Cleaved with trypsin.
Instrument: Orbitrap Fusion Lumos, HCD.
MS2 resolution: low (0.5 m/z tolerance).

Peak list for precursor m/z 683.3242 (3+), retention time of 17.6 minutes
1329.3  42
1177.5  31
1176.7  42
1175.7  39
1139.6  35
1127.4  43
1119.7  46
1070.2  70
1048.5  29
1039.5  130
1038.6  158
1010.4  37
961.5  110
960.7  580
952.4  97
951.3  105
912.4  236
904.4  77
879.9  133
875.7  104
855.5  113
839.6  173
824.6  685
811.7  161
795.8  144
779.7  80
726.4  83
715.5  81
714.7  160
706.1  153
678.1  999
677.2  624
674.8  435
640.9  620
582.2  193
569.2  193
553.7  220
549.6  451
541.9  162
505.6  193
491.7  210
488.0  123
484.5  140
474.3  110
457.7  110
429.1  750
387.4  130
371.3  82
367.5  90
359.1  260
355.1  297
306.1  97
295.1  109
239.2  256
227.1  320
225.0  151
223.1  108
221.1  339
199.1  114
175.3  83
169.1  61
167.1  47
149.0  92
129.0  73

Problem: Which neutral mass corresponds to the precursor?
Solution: The value is 2046.951 Da, the product of (m/z − 1.00728) and 3.

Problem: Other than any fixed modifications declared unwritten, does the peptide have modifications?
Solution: No, none to report.

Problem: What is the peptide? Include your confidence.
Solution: KPNSGQNFHSDTDYRGPK
Conf.: firm
Alternative assignments: -

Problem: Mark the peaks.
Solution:
y_1-H2O+ 129.0
y_2-NH3+ 227.1
b_5+ 484.5
b_9++ 505.6
b_10++ 549.6
y_17+++ 640.9
p-H2O+++ 677.2
b_13-H2O++ 706.1
b_13++ 714.7
b_7+ 726.4
y_14++ 811.7
y_16++ 912.4
y_8+ or b_17++ 951.3
y_17++ 960.7
b_9+ 1010.4
y_9+ 1038.6
y_9+ isotope 1039.5
y_10+ 1175.7

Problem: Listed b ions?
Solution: b5, b7, b9, b10 and b13.

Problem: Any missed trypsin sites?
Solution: Yes; the enzyme missed 1, after R15.